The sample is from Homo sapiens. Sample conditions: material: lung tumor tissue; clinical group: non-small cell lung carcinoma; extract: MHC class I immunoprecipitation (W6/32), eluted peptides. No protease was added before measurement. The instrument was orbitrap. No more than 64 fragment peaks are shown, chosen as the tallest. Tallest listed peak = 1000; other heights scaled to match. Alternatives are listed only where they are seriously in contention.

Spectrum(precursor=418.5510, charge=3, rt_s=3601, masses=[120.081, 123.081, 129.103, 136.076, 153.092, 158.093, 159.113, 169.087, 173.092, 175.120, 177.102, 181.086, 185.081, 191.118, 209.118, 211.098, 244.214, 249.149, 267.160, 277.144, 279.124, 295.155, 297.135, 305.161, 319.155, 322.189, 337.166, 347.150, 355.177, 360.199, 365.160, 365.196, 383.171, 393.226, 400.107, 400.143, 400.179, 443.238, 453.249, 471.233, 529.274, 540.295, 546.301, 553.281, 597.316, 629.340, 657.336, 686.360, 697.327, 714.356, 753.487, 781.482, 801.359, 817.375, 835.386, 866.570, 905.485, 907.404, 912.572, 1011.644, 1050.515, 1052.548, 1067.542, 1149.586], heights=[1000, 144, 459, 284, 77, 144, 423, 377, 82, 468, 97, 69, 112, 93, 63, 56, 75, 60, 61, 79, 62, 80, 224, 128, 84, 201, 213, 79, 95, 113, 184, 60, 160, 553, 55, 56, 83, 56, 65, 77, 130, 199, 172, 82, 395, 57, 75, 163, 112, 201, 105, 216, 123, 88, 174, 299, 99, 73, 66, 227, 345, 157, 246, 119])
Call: SVREGQGFAFR
Certainty: 99%
Competing matches: none close
Chemical formula: C55H84N18O16
Calculated monoisotopic mass: 1252.6313 Da
Taxon: Homo sapiens
Observed mass: 1252.631 Da
Identified fragments: y1 +R 175.120 | y2 +F 322.189 | y3 +A 393.226 | y4 +F 540.295 | y5 +G 597.316 | y9 1067.542 | b5 529.274 | b6 +Q 657.336 | b7 +G 714.356 | y1-NH3 158.093 | y2-NH3 305.161 | y9-NH3 1050.515 | y10-NH3 1149.586 | b7-NH3 697.327 | a2 159.113 | a6 629.340 | a7 686.360 | REGQ internal 471.233 | imm F 120.081